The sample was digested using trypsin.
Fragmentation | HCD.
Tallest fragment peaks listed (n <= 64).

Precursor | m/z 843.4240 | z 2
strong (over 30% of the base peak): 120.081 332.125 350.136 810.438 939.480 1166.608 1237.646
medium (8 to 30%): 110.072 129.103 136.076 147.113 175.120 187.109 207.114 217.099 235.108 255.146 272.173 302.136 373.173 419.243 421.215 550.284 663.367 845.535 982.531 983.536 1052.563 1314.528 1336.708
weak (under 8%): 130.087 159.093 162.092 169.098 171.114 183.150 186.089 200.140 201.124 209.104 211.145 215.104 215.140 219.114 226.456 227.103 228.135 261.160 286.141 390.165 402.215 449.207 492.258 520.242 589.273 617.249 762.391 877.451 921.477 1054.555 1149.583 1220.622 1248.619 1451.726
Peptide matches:
1) FSDVANLEFLMFPR	0.99
Modifications: none; Theoretical neutral mass: 1684.8283 Da; Intensity explained: 76%; Bonds covered: 12 of 13; Neutral mass: 1684.833 Da; Stretches of unproven order: F1-S2
Ion assignments: {"imm. F": 120.08, "int. VA": 171.11, "y1": 175.12, "int. AN": 186.09, "int. DV-28": 187.11, "int. NL-28": 200.14, "a2": 207.11, "int. DV": 215.10, "b2-18": 217.10, "int. NL": 228.14, "b2": 235.11, "y2-17": 255.15, "int. FL": 261.16, "y2": 272.17, "int. DVA": 286.14, "int. SDV": 302.14, "b3-18": 332.13, "b3": 350.14, "int. SDVA": 373.17, "y3-17": 402.22, "y3": 419.24, "b4": 449.21, "b5": 520.24, "y4": 550.28, "y5": 663.37, "y6": 810.44, "y7-18": 921.48, "y7": 939.48, "y8": 1052.56, "y9-17": 1149.58, "y9": 1166.61, "y10-17": 1220.62, "y10": 1237.65, "y11": 1336.71}